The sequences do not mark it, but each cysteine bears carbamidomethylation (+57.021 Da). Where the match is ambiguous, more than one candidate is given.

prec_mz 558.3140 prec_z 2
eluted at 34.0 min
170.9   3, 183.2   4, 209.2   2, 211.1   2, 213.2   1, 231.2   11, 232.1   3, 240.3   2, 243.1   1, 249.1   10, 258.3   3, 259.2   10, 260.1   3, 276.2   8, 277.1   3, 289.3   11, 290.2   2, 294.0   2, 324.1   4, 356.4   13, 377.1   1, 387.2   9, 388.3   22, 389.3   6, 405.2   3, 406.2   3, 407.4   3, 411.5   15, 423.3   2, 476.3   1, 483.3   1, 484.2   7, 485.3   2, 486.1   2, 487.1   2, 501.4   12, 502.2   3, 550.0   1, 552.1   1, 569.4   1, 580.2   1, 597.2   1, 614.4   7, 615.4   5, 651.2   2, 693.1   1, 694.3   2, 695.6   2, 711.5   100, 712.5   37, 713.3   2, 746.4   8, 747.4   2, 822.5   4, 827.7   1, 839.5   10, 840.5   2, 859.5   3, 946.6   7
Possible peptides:
- EFQPLIVGGR (confidence 99%)
Formula: C51H82N14O14 | Precursor error: -0.0 ppm | Intensity explained: 69% | Backbone bonds with an ion: 6 of 9 | Stretches of unproven order: E1-F2, G8-R10
Assigned peaks:
170.9   3 n/a, 183.2   4 n/a, 209.2   2 n/a, 211.1   2 n/a, 213.2   1 n/a, 231.2   11 n/a, 232.1   3 n/a, 240.3   2 n/a, 243.1   1 n/a, 249.1   10 a2, 258.3   3 n/a, 259.2   10 b2-H2O, 260.1   3 n/a, 276.2   8 n/a, 277.1   3 b2, 289.3   11 y3, 290.2   2 n/a, 294.0   2 n/a, 324.1   4 n/a, 356.4   13 y7^2+, 377.1   1 n/a, 387.2   9 b3-H2O, 388.3   22 y4, 389.3   6 y4 iso1, 405.2   3 b3, 406.2   3 n/a, 407.4   3 n/a, 411.5   15 n/a, 423.3   2 n/a, 476.3   1 n/a, 483.3   1 n/a, 484.2   7 b4-H2O, 485.3   2 n/a, 486.1   2 n/a, 487.1   2 n/a, 501.4   12 y5, 502.2   3 n/a, 550.0   1 n/a, 552.1   1 n/a, 569.4   1 n/a, 580.2   1 n/a, 597.2   1 n/a, 614.4   7 y6, 615.4   5 b5, 651.2   2 n/a, 693.1   1 n/a, 694.3   2 n/a, 695.6   2 n/a, 711.5   100 y7, 712.5   37 y7 iso1, 713.3   2 n/a, 746.4   8 n/a, 747.4   2 n/a, 822.5   4 y8-NH3, 827.7   1 n/a, 839.5   10 y8, 840.5   2 y8 iso1, 859.5   3 n/a, 946.6   7 n/a

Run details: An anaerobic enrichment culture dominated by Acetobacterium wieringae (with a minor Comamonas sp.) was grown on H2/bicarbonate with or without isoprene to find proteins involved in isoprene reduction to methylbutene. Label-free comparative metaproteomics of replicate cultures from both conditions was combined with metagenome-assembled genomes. Conditions of this sample: organism: enrichment culture (Acetobacterium wieringae and Comamonas sp.); material: cells; medium: H2/bicarbonate minimal medium; treatment: isoprene; time: 10 days. The proteins were cleaved with trypsin. Instrument and fragmentation method: Orbitrap Fusion Lumos, HCD. Fragments were measured at unit resolution, so match them within 0.5 m/z.